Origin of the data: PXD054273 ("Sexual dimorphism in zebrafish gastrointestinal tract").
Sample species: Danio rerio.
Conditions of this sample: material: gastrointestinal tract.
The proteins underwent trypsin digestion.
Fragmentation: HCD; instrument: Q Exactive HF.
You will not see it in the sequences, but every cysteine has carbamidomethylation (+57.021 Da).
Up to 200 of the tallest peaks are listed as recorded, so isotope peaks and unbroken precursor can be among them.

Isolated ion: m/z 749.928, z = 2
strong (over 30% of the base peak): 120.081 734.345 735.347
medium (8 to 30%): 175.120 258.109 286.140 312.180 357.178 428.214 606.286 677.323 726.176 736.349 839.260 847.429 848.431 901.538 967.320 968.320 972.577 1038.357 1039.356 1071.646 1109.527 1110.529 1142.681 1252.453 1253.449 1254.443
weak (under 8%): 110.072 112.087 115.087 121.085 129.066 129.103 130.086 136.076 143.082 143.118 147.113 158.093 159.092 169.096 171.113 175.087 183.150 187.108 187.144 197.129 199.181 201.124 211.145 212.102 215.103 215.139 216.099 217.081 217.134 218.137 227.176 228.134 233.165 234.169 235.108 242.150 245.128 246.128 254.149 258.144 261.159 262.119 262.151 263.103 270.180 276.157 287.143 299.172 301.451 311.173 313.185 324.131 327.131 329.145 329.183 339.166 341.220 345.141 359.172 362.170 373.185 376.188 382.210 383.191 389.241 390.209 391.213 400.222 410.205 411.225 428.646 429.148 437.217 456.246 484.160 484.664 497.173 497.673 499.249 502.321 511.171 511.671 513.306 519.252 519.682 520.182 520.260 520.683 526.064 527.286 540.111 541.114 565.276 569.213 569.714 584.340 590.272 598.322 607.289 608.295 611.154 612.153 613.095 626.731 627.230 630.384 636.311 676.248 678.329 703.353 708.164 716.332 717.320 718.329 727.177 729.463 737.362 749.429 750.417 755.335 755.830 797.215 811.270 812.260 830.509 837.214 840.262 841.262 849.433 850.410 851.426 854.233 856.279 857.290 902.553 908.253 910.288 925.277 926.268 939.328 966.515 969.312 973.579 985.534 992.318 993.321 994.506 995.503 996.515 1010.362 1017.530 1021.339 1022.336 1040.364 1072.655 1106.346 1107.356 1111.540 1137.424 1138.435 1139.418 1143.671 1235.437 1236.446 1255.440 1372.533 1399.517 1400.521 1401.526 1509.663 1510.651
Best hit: AADVAVAATVQLLEK
Probability correct: 99%
Mods: none; Chemical formula: C66H115N17O22; Calculated mass: 1497.8403 Da; Backbone bonds with an ion: 12 of 14; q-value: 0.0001; Protein match: von Willebrand factor A domain-containing protein 7 isoform X1 (LOC100535144, A0A8M1REV5); Residues: 254-268; Protein's organism: Danio rerio; Order taken from the database: T9-V10
Peak labels: 115.087 -> a(2) | 129.103 -> y(1)-H2O | 130.086 -> y(1)-NH3 | 143.082 -> b(2) | 147.113 -> y(1) | 258.109 -> b(3) | 258.144 -> y(2)-H2O | 276.157 -> y(2) | 329.183 -> a(4) | 339.166 -> b(4)-H2O | 357.178 -> b(4) | 389.241 -> y(3) | 400.222 -> a(5) | 410.205 -> b(5)-H2O | 428.214 -> b(5) | 502.321 -> y(4) | 527.286 -> b(6) | 598.322 -> b(7) | 630.384 -> y(5) | 830.509 -> y(7) | 901.538 -> y(8) | 972.577 -> y(9) | 973.579 -> y(9) isotope | 1071.646 -> y(10) | 1072.655 -> y(10) isotope | 1142.681 -> y(11)